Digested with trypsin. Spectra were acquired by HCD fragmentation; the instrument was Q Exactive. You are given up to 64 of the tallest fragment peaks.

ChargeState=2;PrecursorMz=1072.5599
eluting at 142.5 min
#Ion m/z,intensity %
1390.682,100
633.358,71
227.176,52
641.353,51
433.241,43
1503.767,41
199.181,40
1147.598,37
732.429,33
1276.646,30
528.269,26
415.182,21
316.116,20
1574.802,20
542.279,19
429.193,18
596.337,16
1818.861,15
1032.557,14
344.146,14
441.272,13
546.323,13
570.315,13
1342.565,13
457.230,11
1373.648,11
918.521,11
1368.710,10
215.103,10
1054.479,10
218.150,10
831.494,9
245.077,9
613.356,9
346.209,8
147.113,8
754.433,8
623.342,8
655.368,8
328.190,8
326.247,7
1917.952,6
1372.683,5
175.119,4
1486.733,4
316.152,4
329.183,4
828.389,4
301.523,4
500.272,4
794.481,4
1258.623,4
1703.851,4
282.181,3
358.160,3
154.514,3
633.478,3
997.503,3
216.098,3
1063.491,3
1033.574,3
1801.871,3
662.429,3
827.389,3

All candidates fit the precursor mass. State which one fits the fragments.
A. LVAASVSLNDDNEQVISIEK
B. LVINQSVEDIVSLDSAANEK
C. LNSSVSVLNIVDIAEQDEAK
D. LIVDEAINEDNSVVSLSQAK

D
How many b and y ions match? 1 for A, 6 for B, 2 for C and 23 for D.

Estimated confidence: 0.99
Peak identities:
147.113 → y1
199.181 → a2
215.103 → VD internal
216.098 → SQ internal
218.150 → y2
227.176 → b2
245.077 → DE internal
316.116 → DEA internal
326.247 → b3
329.183 → y3-NH3
344.146 → VDE internal
346.209 → y3
415.182 → VDEA internal
433.241 → y4
441.272 → b4
457.230 → IVDE internal
546.323 → y5
570.315 → b5
613.356 → a6
623.342 → b6-H2O
633.358 → y6
641.353 → b6
732.429 → y7
754.433 → b7
831.494 → y8
918.521 → y9
1147.598 → y11
1258.623 → y12-H2O
1276.646 → y12
1372.683 → y13-H2O
1373.648 → y13-NH3
1390.682 → y13
1486.733 → y14-NH3
1503.767 → y14
1574.802 → y15
1703.851 → y16
1818.861 → y17
1917.952 → y18